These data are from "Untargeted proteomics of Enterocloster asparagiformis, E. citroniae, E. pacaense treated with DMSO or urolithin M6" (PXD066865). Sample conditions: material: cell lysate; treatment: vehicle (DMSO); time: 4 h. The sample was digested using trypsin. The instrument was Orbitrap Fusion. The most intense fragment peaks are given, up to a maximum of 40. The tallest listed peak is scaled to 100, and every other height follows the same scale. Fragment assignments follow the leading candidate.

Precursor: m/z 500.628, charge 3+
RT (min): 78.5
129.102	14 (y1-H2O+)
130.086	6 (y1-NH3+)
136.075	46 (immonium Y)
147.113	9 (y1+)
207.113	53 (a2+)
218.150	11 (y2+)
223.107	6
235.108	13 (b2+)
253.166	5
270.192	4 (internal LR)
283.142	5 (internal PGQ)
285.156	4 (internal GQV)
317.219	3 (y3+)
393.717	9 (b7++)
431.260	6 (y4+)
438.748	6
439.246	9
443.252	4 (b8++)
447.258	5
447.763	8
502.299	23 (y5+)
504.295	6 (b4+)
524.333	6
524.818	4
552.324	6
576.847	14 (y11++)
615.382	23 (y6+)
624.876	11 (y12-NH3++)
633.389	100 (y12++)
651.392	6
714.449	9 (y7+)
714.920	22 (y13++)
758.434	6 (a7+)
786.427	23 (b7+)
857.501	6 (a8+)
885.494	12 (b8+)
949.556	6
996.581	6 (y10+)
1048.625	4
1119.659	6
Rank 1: AYLRPGQVIANVAK, very strong
Formula: C68H114N20O18 | Cleavages seen: 11 of 13 | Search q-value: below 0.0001 | Taxon: Enterocloster hominis | Stretches of unproven order: P5-Q7